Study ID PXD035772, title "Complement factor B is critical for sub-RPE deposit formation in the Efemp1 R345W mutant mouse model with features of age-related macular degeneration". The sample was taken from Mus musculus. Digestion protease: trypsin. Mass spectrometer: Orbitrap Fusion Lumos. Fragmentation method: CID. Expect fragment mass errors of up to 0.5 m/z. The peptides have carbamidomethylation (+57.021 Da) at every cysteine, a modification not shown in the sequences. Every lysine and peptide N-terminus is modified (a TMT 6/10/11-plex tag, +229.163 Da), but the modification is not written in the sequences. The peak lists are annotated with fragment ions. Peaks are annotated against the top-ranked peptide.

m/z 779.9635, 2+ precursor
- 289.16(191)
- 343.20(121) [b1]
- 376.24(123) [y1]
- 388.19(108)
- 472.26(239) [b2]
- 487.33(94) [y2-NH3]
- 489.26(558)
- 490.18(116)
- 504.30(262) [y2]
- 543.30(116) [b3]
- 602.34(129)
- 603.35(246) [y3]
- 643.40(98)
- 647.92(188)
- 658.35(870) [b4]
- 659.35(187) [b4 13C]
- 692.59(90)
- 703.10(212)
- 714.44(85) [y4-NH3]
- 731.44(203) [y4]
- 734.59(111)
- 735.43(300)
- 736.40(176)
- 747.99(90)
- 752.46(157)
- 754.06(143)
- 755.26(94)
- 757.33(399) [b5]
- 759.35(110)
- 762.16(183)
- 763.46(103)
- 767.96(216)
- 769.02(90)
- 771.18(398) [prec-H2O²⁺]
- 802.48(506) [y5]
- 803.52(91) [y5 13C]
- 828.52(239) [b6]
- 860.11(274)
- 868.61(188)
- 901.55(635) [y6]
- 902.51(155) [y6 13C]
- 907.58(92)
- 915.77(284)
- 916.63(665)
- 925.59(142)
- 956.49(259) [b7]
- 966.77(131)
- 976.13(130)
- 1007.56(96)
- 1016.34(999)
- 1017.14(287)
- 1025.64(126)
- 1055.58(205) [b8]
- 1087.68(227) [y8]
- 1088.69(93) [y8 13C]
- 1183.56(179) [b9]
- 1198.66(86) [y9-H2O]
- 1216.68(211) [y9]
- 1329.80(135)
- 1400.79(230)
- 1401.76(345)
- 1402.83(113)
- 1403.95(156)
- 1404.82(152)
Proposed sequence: LEADVAQVQK [99%]
Chemical formula: C63[13C]8H121N15[15N]2O21
Calculated monoisotopic mass: 1557.9132 Da
Bond coverage: 9 of 9
Protein match: Myosin, heavy chain 15 (Myh15, E9Q264)
Location: 1721-1730
Organism: Mus musculus
Precursor neutral mass: 1557.912 Da